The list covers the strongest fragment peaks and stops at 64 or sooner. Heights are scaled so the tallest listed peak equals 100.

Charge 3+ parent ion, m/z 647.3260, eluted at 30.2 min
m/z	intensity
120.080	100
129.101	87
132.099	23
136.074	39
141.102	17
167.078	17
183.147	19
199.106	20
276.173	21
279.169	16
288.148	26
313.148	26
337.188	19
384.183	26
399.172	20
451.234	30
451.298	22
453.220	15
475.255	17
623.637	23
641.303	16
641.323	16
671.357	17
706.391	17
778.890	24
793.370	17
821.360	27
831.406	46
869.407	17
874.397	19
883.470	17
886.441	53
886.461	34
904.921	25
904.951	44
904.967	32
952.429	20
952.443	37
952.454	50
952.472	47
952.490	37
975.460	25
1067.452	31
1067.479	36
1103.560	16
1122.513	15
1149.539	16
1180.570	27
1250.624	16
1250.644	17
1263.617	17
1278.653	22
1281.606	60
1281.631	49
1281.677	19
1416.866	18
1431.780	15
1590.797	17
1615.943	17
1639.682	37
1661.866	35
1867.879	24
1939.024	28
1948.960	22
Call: APNTFKTLDSWRDEFL, probability 99%
Modified residues: none
Elemental formula: C89H130N22O27
Theoretical neutral mass: 1938.9476 Da
Matched intensity: 34%
Bonds covered: 9 of 15
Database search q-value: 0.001
Precursor neutral mass: 1938.956 Da
Order taken from the database: N3-T4, F5-K6, S10-E14
Fragment ions: imm(F) = 120.080; y(10) = 1281.606; y(14)^2+ = 886.441; y(7) = 952.454; b(14)^2+ = 831.406; y(8) = 1067.479; y(9) = 1180.570; int PNT = 313.148; b(4) = 384.183; b(15)^2+ = 904.921; y(12)^2+ = 778.890; y(1) = 132.099; y(15)^3+ = 623.637; y(10)-18 = 1263.617; a(2) = 141.102; y(2) = 279.169; y(10)^2+ = 641.303; precursor-18^3+ = 641.323

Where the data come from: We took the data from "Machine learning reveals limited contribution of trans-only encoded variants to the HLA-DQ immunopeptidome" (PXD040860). The sample was prepared from Homo sapiens. The sample: run type: fraction series; strain: IHW09004; material: HLA-homozygous B lymphoblastoid cells; medium: RPMI with 15% fetal bovine serum and sodium pyruvate; extract: HLA-DQ-bound peptides (SPVL3 antibody affinity eluate); fraction: RP-HPLC fraction 26. Digestion protocol: none (no protease). Acquisition instrument: TripleTOF 5600.